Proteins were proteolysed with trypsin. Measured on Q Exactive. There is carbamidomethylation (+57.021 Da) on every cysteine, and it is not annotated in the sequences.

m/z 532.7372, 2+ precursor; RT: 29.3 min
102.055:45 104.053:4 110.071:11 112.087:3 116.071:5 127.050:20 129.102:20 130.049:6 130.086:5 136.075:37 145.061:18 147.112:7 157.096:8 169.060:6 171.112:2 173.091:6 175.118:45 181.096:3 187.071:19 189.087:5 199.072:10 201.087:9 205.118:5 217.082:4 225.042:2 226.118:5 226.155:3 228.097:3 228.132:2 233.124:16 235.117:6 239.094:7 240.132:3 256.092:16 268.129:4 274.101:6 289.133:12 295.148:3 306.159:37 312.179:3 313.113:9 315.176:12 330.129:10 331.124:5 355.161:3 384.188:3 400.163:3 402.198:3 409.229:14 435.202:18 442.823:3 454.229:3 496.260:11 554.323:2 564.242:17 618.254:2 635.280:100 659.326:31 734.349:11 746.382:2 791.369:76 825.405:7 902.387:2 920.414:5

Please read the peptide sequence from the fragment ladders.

The precursor m/z of 532.7372 at charge 2+ translates to a neutral mass of 1063.460 Da.

Start at 19.018 (water plus a proton) and follow the y series from the C-terminus:
y1 175.118: +156.100 = R
y2 306.159: +131.041 = M
y3 435.202: +129.043 = E
y4 564.242: +129.040 = E
y5 635.280: +71.038 = A
y6 734.349: +99.069 = V
y7 791.369: +57.020 = G
y8 920.414: +129.045 = E
Delta (MH+ - last y): 144.05 = a mass that would fit G + S

From a start of one proton (1.007), the b ions read from the N-terminal end:
b2 145.061: +144.054 = a mass that would fit G + S
b3 274.101: +129.040 = E
b4 331.124: +57.023 = G

These singly charged ions give only part of the sequence: <gap 144.054>EGVAEEMR.

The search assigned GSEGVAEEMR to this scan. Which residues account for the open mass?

Gap 144.054 -> GS (144.053)
Peptide mass: 1063.460 Da (calculated).

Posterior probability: 99%
Peak annotations:
ion	m/z
Imm-E	102.055
Imm-M	104.053
Imm-R-NH3	112.087
b(2)-H2O	127.050
GV-CO internal	129.102
b(2)	145.061
GV internal	157.096
EG-H2O internal	169.060
VA internal	171.112
AE-CO internal	173.091
y(1)	175.118
EG internal	187.071
SE-CO internal	189.087
SE-H2O internal	199.072
AE internal	201.087
SE internal	217.082
GVA internal	228.132
b(3)-H2O	256.092
b(3)	274.101
y(2)-NH3	289.133
y(2)	306.159
b(4)-H2O	313.113
AEE internal	330.129
b(4)	331.124
y(3)	435.202
y(4)	564.242
y(5)-NH3	618.254
y(5)	635.280
y(6)	734.349
y(7)	791.369
y(8)	920.414